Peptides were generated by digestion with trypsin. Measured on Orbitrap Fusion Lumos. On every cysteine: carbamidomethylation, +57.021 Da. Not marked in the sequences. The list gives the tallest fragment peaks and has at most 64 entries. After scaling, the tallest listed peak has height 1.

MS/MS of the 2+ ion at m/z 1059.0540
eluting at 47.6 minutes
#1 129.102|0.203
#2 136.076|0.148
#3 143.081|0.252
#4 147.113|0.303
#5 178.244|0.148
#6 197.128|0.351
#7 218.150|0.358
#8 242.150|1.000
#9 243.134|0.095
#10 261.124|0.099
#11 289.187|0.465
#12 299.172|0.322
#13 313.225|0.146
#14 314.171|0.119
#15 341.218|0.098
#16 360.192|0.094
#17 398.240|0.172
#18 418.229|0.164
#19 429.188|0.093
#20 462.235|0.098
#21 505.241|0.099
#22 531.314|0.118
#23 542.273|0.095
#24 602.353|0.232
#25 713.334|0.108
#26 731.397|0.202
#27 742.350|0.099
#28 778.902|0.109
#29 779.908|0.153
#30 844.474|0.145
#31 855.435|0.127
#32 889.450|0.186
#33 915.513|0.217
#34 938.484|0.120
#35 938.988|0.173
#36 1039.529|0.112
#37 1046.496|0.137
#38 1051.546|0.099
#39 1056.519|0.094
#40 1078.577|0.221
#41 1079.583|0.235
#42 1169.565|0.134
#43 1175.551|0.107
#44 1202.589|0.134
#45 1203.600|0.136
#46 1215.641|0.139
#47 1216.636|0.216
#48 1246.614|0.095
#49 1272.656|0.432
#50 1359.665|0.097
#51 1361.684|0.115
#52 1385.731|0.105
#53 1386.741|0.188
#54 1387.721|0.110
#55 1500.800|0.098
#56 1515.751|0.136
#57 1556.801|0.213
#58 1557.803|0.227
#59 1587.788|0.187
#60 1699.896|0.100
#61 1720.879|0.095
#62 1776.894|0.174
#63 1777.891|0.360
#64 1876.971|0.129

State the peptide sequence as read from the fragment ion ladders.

The precursor is at m/z 1059.0540, its charge is 2+, and its neutral mass is 2116.093 Da.

y fragments, read from the C-terminus, starting with one water and one proton (19.018):
y1 147.113: +128.095 = K
y2 218.150: +71.037 = A
y3 289.187: +71.037 = A
y4 418.229: +129.042 = E
y5 531.314: +113.085 = L/I
y6 602.353: +71.039 = A
y7 731.397: +129.044 = E
y8 844.474: +113.077 = L/I
y9 915.513: +71.039 = A
y10 1078.577: +163.064 = Y
y11 1215.641: +137.064 = H
y12 1272.656: +57.015 = G
y13 1385.731: +113.075 = L/I
y15 1556.801: +171.070 = a gap, perhaps G + N
y17 1776.894: +220.093 = a gap, perhaps G + Y
Step from the final y ion to the whole peptide (MH+): 340.21 = a stretch that the mass alone does not identify

b series, read from the N-terminus, beginning at a proton (1.007):
b2 143.081: +142.074 = a mass that would fit A + A
b3 242.150: +99.069 = V
b4 341.218: +99.068 = V
b5 398.240: +57.022 = G
b 1039.529: +641.289 = a stretch that the mass alone does not identify
b 1202.589: +163.060 = Y
b 1515.751: +313.162 = a stretch that the mass alone does not identify

Given the precursor mass, the b ion at 398.240 and the y ion at 1556.801 break bonds that are 163.07 apart: Y

Partial sequence: [142.074 Da]VVGY[171.070 Da]LGHYALEALEAAK. I and L are not distinguished.

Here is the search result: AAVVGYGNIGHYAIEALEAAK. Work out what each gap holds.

Gap 142.074 -> AA (142.074)
Gap 171.070 -> GN (171.064)
Whole peptide: calculated 2116.095 Da, measured 2116.093.

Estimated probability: 99%
What each peak is: b3 242.150, y3 289.187, y12 1272.656, y17 M+1 1777.891, y2 218.150, y1 147.113, b2 143.081, y10 M+1 1079.583, y6 602.353, y15 M+1 1557.803, y10 1078.577, y9 915.513, y15 1556.801, y1-H2O 129.102, y7 731.397, y17 1776.894, y18^2+ M+1 938.988, b5 398.240, y4 418.229, immonium Y 136.076, a4 313.225, y8 844.474, y11 1215.641, b15 1515.751, b12 M+1 1203.600, b12 1202.589, y18^2+ 938.484, int(AIE) 314.171, y5 531.314, b11 1039.529, y15^2+ 778.902, y13 1385.731, b17 1699.896, b4 341.218, int(IE) 243.134, int(GHYA) 429.188